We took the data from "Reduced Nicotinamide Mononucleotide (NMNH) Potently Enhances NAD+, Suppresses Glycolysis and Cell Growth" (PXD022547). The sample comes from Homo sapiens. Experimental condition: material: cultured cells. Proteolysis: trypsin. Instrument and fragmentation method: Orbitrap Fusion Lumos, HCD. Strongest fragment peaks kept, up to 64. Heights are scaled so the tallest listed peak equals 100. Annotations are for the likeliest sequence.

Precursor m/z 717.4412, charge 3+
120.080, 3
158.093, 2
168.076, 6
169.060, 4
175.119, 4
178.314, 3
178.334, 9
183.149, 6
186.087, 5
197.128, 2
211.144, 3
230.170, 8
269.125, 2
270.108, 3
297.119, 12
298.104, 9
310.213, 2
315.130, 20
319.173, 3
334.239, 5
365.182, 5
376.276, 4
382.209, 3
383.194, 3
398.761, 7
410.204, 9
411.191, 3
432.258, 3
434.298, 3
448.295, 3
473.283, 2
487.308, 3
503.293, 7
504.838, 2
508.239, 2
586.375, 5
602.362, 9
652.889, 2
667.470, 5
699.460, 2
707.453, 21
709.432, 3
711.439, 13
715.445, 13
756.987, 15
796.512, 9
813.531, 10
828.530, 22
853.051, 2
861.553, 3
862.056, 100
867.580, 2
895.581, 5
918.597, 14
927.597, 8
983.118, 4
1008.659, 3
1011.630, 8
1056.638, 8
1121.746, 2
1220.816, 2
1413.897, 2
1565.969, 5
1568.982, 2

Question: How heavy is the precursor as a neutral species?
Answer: By the relation M = (m/z − 1.00728) × 3, M is 2149.302 Da.

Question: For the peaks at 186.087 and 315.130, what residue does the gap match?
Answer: Between the peaks lies a gap of 129.043, matching glutamate (E), for which the residue mass is 129.043.

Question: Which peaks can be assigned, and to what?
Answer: 862.056 y14²⁺ | 828.530 y8 | 707.453 y11²⁺ | 315.130 b3 | 756.987 y12²⁺ | 918.597 y15²⁺ | 711.439 precursor-H2O³⁺ | 715.445 y7 | 297.119 b3-H2O | 813.531 y13²⁺ | 410.204 b4-H2O | 602.362 y6 | 298.104 b3-NH3 | 796.512 int PLVK[TMT6plex]E | 230.170 tag ion | 1056.638 y10 | 1011.630 y17²⁺ | 927.597 y9 | 503.293 y5 | 168.076 b2-H2O | 183.149 int LP-CO | 586.375 int VK[TMT6plex]E | 895.581 int PLVK[TMT6plex]EV | 667.470 int PLVK[TMT6plex] | 186.087 b2 | 175.119 y1 | 983.118 y16²⁺ | 169.060 b2-NH3 | 211.144 int LP | 411.191 b4-NH3 | 709.432 b11-H2O²⁺ | 319.173 y3 | 432.258 y4 | 487.308 int K[TMT6plex]E | 310.213 int PLV | 699.460 int LVK[TMT6plex]E | 853.051 y14-H2O²⁺ | 1413.897 y11 | 508.239 b5-NH3 | 652.889 b10-H2O²⁺ | 158.093 a2

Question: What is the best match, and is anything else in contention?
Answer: QGELPLVK[TMT6plex]EVLLVALGSR
Confidence: secure

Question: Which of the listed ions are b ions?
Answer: b2 and b3.

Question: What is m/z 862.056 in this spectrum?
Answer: The peak at m/z 862.056 comes from y14²⁺, that is, the last 14 residues (PLVKEVLLVALGSR), charge 2+.

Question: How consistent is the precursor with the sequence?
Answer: The theoretical m/z is 717.4419, which gives an error of -0.9 ppm.